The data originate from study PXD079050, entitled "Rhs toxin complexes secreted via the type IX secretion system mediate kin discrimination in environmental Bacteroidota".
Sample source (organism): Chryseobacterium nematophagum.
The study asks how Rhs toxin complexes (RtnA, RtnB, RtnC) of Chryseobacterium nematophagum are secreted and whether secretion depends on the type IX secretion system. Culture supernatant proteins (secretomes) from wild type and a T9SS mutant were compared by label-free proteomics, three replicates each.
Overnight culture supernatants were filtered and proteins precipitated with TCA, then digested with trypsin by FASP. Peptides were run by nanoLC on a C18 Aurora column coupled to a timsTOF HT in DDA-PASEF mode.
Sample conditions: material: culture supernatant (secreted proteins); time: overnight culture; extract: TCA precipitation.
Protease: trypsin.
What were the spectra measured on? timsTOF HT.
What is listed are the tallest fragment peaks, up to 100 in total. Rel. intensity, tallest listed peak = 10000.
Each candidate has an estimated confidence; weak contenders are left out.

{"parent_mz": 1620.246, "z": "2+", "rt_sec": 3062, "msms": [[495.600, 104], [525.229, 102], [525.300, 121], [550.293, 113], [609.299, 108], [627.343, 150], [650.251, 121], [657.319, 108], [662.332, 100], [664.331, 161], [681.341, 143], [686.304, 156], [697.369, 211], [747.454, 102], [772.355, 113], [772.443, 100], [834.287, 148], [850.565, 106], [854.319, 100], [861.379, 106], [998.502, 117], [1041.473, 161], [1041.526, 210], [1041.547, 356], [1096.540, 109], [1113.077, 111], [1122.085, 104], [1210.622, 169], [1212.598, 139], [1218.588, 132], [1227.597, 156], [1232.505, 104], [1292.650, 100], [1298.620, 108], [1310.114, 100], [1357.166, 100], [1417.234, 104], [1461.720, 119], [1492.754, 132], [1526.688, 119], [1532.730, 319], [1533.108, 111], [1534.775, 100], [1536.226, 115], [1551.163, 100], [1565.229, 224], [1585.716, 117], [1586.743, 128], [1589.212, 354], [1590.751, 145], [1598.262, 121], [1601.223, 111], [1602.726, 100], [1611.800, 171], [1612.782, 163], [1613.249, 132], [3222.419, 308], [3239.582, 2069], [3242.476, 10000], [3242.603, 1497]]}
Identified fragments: 662.332: y6, 1041.473: y9, 697.369: b7, 1041.526: b11, 1227.597: b12, 1461.720: b14, 1532.730: b15, 1526.688: y27-NH3++, 609.299: b6-NH3, 1611.800: b16-H2O, 1612.782: b16-NH3
Best hit: LGNINNASTGVWAYAPNYYEDYTGANC[Carbamidomethyl]LK 90%
Mods: carbamidomethylation on C27; Formula: C144H207N37O47S; From protein: T9SS C-terminal target domain-containing protein (D1632_18005, A0A3M7L8A7); Location: 395-423; Species: Chryseobacterium nematophagum; Neutral mass: 3238.477 Da